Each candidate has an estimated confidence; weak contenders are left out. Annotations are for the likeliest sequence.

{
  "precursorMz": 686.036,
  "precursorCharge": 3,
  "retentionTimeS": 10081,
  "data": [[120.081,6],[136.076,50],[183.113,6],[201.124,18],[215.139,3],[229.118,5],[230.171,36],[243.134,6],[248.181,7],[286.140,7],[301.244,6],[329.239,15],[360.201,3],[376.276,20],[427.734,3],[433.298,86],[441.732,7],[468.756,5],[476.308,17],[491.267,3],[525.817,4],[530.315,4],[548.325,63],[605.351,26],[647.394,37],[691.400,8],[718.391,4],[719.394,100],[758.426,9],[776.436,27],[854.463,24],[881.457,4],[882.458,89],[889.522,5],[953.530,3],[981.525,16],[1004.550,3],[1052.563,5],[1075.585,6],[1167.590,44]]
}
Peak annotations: F immonium = 120.081, Y immonium = 136.076, internal DI-CO = 201.124, internal IE-CO = 215.139, internal DI = 229.118, intact tag = 230.171, internal IE = 243.134, internal VAD = 286.140, a1+ = 301.244, b1+ = 329.239, y1+ = 376.276, y2+ = 433.298, b2+ = 476.308, y3-H2O+ = 530.315, y3+ = 548.325, b3+ = 605.351, y4+ = 647.394, a4+ = 691.400, b4+ = 719.394, y5-H2O+ = 758.426, y5+ = 776.436, a5+ = 854.463, b5+ = 882.458, y6+ = 889.522, a6+ = 953.530, b6+ = 981.525, y7+ = 1004.550, b7+ = 1052.563, y8+ = 1075.585, b8+ = 1167.590
Peptide: [TMT6plex]-VFENYVADIEVDGK[TMT6plex] - very strong, 99%
PTMs: a TMT 6/10/11-plex tag on the N-terminus and a TMT 6/10/11-plex tag on K14 | Molecular formula: C88[13C]8H148N18[15N]2O29 | Calculated monoisotopic mass: 2055.0930 Da | Bonds covered: 13 of 13 | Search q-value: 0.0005 | Measured neutral mass: 2055.086 Da | Specificity: one end was not made by the enzyme | Order taken from the database: none

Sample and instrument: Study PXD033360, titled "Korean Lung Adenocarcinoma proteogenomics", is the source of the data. The analysed material came from Homo sapiens. The sample: material: lung tissue; clinical group: never-smoker lung adenocarcinoma without EGFR or ALK alteration; extract: tryptic peptides, high-pH reversed-phase fraction, global proteome; fraction: 10. Proteolysis: trypsin. The peptide ions were fragmented by HCD; the mass spectrometer was Q Exactive.